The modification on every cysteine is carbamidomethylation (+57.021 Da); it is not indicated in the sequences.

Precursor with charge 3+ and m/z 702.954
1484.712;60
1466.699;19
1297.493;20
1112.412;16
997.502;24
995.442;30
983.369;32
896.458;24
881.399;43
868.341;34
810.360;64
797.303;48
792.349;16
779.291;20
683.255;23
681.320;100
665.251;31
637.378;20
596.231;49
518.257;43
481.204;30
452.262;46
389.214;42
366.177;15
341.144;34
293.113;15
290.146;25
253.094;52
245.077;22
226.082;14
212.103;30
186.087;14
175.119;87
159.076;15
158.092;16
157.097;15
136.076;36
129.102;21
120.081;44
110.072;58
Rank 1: HDLDDSNADENAEYEVDR 0.99
Modified residues: none
Chemical formula: C84H123N25O39
Theoretical neutral mass: 2105.8410 Da
Cleavages seen: 15 of 17
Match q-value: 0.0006
Precursor neutral mass: 2105.840 Da
Fragment ions: 110.072 imm H; 136.076 imm Y; 158.092 y1-NH3; 175.119 y1; 186.087 internal-NA; 245.077 internal-DE; 253.094 b2; 290.146 y2; 293.113 internal-EY; 366.177 b3; 389.214 y3; 481.204 b4; 518.257 y4; 596.231 b5; 665.251 b6-H2O; 681.320 y5; 779.291 b7-H2O; 792.349 y6-H2O; 797.303 b7; 810.360 y6; 868.341 b8; 881.399 y7; 983.369 b9; 995.442 y8; 1112.412 b10; 1297.493 b12

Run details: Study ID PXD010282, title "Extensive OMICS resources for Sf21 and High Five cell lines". Species in the dataset: Spodoptera frugiperda and Trichoplusia ni. The sample: strain: Sf21; material: cells; extract: tryptic peptides, high pH reversed-phase prefractionated; method: MaxQuant Andromeda peak list, HCD FTMS. The proteins underwent trypsin digestion. Fragments with a clear isotope pattern were recalculated as singly charged ions.